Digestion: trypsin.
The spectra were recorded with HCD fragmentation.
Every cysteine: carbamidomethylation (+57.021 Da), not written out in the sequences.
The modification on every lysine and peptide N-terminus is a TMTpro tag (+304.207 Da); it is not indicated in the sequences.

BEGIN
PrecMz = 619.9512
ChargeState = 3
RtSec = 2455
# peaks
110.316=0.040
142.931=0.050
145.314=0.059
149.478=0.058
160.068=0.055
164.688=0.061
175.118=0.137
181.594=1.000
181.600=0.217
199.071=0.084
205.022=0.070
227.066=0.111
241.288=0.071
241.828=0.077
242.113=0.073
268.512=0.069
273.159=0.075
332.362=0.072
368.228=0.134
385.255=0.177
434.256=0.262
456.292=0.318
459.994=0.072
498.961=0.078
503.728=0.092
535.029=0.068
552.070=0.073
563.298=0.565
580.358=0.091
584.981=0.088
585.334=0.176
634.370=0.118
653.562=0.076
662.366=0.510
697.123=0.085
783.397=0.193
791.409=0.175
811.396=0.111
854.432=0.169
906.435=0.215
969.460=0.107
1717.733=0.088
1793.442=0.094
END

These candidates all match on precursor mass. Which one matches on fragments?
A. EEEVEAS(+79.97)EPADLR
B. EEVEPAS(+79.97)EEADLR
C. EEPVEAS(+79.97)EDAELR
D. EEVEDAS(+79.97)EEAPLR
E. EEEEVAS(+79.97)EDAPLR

D - EEVEDAS(+79.97)EEAPLR.

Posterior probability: 0.99
Explained peaks:
* 563.298 = b(2)
* 662.366 = b(3)
* 456.292 = y(4)
* 434.256 = b(1)
* 906.435 = b(5)
* 783.397 = y(7)-H3PO4
* 385.255 = y(3)
* 585.334 = y(5)
* 791.409 = b(4)
* 854.432 = y(8)-H3PO4
* 175.118 = y(1)
* 368.228 = y(3)-NH3
* 634.370 = a(3)
* 969.460 = y(9)-H3PO4